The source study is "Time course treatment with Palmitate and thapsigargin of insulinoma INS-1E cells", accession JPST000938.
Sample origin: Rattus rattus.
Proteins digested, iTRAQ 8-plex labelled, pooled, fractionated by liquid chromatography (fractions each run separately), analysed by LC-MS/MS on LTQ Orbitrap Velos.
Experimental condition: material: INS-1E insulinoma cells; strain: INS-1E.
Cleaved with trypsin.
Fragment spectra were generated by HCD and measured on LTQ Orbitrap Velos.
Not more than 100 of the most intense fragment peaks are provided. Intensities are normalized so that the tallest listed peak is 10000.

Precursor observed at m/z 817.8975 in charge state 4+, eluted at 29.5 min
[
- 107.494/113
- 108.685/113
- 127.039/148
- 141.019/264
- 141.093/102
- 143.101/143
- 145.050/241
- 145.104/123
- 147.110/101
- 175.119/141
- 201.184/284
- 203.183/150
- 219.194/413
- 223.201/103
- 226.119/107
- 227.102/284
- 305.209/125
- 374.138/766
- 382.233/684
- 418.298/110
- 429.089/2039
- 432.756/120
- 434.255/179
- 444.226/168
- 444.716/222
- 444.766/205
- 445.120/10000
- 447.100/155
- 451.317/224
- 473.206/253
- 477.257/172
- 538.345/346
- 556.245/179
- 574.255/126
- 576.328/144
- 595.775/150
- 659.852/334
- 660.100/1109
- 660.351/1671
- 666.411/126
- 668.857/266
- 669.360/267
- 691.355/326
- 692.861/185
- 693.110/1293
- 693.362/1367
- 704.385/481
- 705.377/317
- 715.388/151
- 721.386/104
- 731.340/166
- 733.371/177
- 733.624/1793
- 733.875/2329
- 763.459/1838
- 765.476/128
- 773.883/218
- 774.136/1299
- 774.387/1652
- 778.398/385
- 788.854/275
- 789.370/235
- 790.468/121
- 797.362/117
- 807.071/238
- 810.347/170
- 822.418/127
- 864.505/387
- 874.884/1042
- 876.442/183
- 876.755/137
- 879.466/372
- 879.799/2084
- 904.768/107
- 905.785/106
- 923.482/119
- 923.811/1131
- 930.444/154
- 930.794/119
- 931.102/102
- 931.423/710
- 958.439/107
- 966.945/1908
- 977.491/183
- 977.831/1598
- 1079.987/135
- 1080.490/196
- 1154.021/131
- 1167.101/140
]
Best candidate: (itraq8)-EAAN(deam)GRQEQGDDGDIAPEM(ox)VTPQSK(itraq8) (85%)
Mods: an iTRAQ 8-plex tag on the N-terminus, deamidation on N4, oxidation on M19 and an iTRAQ 8-plex tag on K25 | Formula: C120[13C]14H218N38[15N]2O52S | Theoretical neutral mass: 3267.5775 Da | Neutral mass: 3267.561 Da | Residues whose order the peaks leave open: G5-D11, G13-D14, P17-E18, M19-V20
Peak assignments: y1 = 451.317 | y2 = 538.345 | y3 = 666.411 | y4 = 763.459 | y4 2+ = 382.233 | y5 = 864.505 | y5 2+ = 432.756 | y9 2+ = 668.857 | b1 = 434.255 | b3 = 576.328 | b4 = 691.355 | b11 2+ = 731.340 | b12 2+ = 788.854 | b14 2+ = 874.884 | b15 2+ = 931.423 | b16 2+ = 966.945 | b18 2+ = 1079.987 | y9-H2O 2+ = 659.852 | y9-NH3 2+ = 660.351 | b6-NH3 2+ = 444.226 | b16-NH3 2+ = 958.439 | PEM(ox) internal = 374.138 | PEM(ox)V internal = 473.206 | PEM(ox)VT internal = 574.255 | whole tag = 305.209 | y9 2+ 13C = 669.360 | b18 2+ 13C = 1080.490